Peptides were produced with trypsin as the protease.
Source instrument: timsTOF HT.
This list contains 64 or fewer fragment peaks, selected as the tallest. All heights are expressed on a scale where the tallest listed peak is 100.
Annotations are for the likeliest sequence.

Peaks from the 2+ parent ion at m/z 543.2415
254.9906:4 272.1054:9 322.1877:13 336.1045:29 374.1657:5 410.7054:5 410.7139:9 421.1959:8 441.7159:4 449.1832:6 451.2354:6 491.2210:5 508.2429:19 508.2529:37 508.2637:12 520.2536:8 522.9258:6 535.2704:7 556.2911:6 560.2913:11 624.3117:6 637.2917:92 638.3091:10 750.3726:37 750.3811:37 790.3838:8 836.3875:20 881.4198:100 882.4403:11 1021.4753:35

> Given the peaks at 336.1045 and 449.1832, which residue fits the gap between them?
The step is 113.0787; leucine or isoleucine (L/I) has residue mass 113.0841 and matches it.

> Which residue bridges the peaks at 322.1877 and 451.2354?
The gap amounts to 129.0477; the matching residue is glutamate (E) at residue mass 129.0426.

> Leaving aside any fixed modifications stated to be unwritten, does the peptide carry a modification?
Yes, it is modified: oxidation on M2.

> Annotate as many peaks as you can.
- 881.4198: y7
- 637.2917: y5
- 508.2529: y4
- 750.3811: y6
- 336.1045: b3
- 322.1877: y2
- 272.1054: b3-64
- 421.1959: a4
- 451.2354: y3
- 449.1832: b4
- 491.2210: y4-17

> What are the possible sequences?
1. GM[+15.9949]MLEGEFR: 0.95

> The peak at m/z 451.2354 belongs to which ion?
The identity of the m/z 451.2354 peak is y3: the last 3 residues (EFR), charge 1+.

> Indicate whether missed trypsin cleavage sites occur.
No site was missed.